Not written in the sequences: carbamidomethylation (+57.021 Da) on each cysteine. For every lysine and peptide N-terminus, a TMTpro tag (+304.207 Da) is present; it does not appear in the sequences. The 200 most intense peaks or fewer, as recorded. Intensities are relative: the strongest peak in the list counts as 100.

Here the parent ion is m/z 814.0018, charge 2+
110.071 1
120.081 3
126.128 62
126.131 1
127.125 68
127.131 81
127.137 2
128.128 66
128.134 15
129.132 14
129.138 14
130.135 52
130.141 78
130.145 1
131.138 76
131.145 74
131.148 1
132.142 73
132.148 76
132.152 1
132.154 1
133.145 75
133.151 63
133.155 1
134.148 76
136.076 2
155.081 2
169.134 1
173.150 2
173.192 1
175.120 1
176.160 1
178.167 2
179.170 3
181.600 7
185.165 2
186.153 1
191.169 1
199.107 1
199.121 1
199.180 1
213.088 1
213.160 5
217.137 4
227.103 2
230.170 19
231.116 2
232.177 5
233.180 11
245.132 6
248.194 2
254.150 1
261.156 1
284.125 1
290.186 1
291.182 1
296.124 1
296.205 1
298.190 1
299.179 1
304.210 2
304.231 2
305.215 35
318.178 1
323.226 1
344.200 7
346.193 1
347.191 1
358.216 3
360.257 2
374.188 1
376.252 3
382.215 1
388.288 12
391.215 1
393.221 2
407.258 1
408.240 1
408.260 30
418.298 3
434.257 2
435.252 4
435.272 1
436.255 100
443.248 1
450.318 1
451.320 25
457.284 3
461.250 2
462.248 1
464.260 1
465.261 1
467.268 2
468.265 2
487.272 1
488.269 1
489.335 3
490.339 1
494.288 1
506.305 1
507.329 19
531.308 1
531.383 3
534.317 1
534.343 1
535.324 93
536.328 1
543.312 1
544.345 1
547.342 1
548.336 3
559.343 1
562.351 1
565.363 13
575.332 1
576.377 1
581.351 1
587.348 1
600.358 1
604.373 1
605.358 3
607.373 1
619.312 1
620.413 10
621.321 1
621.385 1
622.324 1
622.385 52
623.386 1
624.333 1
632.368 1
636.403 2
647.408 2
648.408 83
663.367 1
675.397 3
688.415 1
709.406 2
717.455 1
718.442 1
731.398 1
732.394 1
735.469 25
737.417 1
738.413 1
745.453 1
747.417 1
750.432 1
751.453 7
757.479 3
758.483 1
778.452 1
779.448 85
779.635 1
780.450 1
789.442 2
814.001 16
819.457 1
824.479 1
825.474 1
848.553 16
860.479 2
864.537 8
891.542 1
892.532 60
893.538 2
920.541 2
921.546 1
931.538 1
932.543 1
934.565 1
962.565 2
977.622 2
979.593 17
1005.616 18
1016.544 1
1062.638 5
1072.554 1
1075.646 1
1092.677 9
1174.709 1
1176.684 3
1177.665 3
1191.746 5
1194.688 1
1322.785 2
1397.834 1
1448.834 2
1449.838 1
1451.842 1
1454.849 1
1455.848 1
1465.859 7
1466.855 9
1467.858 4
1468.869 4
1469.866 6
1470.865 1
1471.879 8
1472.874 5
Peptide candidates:
  MVIMLIGNK	99%
PTMs: only the fixed ones
Elemental formula: C61[13C]14H133N13[15N]4O17S2
Calculated monoisotopic mass: 1625.9858 Da
Backbone bonds with an ion: 8 of 8
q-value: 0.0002
Observed mass: 1625.989 Da
Residues whose order the peaks leave open: none
Peaks accounted for:
451.320 y1+
565.363 y2+
622.385 y3+
735.469 y4+
848.553 y5+
979.593 y6+
1092.677 y7+
1191.746 y8+
436.255 b1+
535.324 b2+
648.408 b3+
779.448 b4+
892.532 b5+
1005.616 b6+
1062.638 b7+
1176.684 b8+
548.336 y2-NH3+
604.373 y3-H2O+
605.358 y3-NH3+
717.455 y4-H2O+
718.442 y4-NH3+
962.565 y6-NH3+
1075.646 y7-NH3+
1174.709 y8-NH3+
408.260 a1+
507.329 a2+
620.413 a3+
751.453 a4+
864.537 a5+
977.622 a6+
814.001 precursor++
185.165 internal VI-CO
213.160 internal VI
217.137 internal IM-CO
245.132 internal IM
344.200 internal VIM
358.216 internal IML
457.284 internal VIML
305.215 intact tag
126.128 reporter ion
126.131 reporter ion
127.125 reporter ion
127.131 reporter ion
127.137 reporter ion
128.128 reporter ion
128.134 reporter ion
129.132 reporter ion
129.138 reporter ion
130.135 reporter ion
130.141 reporter ion
130.145 reporter ion
131.138 reporter ion
131.145 reporter ion
131.148 reporter ion
132.142 reporter ion
132.148 reporter ion
132.152 reporter ion
132.154 reporter ion
133.145 reporter ion
133.151 reporter ion
133.155 reporter ion
134.148 reporter ion
536.328 b2+ isotope
623.386 y3+ isotope
780.450 b4+ isotope
893.538 b5+ isotope

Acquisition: Sample organism: Mus musculus. The sample: multiplex: pooled TMTpro-16plex channels of mixed experimental conditions. Proteolysis was carried out with trypsin. Acquired on Orbitrap Eclipse with HCD.